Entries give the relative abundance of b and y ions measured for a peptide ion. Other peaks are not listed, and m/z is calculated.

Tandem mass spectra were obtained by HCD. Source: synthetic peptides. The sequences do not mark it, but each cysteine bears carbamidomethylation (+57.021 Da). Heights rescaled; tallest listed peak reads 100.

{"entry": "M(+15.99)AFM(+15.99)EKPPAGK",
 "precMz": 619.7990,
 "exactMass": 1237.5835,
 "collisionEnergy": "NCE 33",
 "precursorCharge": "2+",
 "m_z": [147.113, 204.134, 219.080, 275.171, 366.148, 372.224, 437.229, 469.277, 510.763, 513.184, 546.281, 597.372, 642.226, 726.414, 770.321, 873.450, 1020.518, 1035.464, 1091.555],
 "int": [7.0, 17.0, 31.0, 5.0, 24.0, 15.0, 7.0, 100.0, 23.0, 5.0, 7.0, 17.0, 3.0, 16.0, 2.0, 16.0, 12.0, 2.0, 3.0],
 "annotation": ["y1", "y2", "b2", "y3", "b3", "y4", "y8^2", "y5", "y9^2", "b4", "y10^2", "y6", "b5", "y7", "b6", "y8", "y9", "b9", "y10"]}

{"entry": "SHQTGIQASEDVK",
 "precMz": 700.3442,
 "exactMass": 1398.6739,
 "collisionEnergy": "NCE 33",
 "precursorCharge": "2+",
 "m_z": [147.113, 225.098, 246.181, 353.157, 361.208, 454.204, 490.251, 511.226, 577.283, 577.757, 624.310, 648.320, 656.828, 752.369, 776.378, 823.406, 889.463, 910.438, 946.484, 1039.480, 1047.532, 1154.507, 1175.590, 1253.576],
 "int": [13.0, 100.0, 23.0, 27.0, 5.0, 7.0, 4.0, 6.0, 8.0, 1.0, 9.0, 12.0, 10.0, 5.0, 9.0, 5.0, 3.0, 1.0, 15.0, 1.0, 28.0, 9.0, 19.0, 2.0],
 "annotation": ["y1", "b2", "y2", "b3", "y3", "b4", "y4", "b5", "y5", "b11^2", "b6", "y6", "y12^2", "b7", "y7", "b8", "y8", "b9", "y9", "b10", "y10", "b11", "y11", "b12"]}

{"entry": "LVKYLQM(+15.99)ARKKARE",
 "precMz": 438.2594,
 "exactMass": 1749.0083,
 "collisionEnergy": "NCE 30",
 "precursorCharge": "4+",
 "m_z": [148.060, 213.160, 375.199, 378.545, 394.248, 416.240, 416.581, 429.767, 470.594, 503.294, 513.293, 546.315, 567.314, 617.402, 623.856, 624.368, 631.389, 705.388, 769.435],
 "int": [3.0, 9.0, 3.0, 1.0, 2.0, 2.0, 1.0, 9.0, 10.0, 24.0, 100.0, 45.0, 18.0, 1.0, 26.0, 16.0, 1.0, 62.0, 3.0],
 "annotation": ["y1", "b2", "y3", "y9^3", "y6^2", "y10^3", "b10^3", "y7^2", "y11^3", "y4", "y12^3", "y13^3", "y9^2", "b5", "y10^2", "b10^2", "y5", "y11^2", "y12^2"]}

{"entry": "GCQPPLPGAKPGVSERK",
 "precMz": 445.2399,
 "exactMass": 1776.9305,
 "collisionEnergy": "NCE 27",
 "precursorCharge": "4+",
 "m_z": [218.059, 346.118, 375.884, 386.719, 443.171, 445.930, 450.767, 478.281, 486.285, 514.796, 519.289, 540.224, 563.322, 619.864, 653.308, 668.391, 675.378, 772.431],
 "int": [6.0, 5.0, 37.0, 5.0, 14.0, 2.0, 2.0, 39.0, 1.0, 9.0, 2.0, 18.0, 100.0, 2.0, 3.0, 7.0, 1.0, 15.0],
 "annotation": ["b2", "b3", "y11^3", "y7^2", "b4", "y13^3", "y8^2", "y14^3", "y9^2", "y10^2", "y4", "b5", "y11^2", "y12^2", "b6", "y13^2", "y6", "y7"]}

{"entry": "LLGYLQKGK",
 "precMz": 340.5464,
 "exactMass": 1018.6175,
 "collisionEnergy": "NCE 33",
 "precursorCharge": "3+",
 "m_z": [147.113, 204.134, 227.175, 284.197, 287.190, 332.229, 368.721, 397.232, 447.260, 453.774, 460.288, 573.372, 736.435, 793.457],
 "int": [16.0, 54.0, 11.0, 5.0, 13.0, 100.0, 12.0, 11.0, 2.0, 2.0, 52.0, 93.0, 12.0, 40.0],
 "annotation": ["y1", "y2", "b2", "b3", "y5^2", "y3", "y6^2", "y7^2", "b4", "y8^2", "y4", "y5", "y6", "y7"]}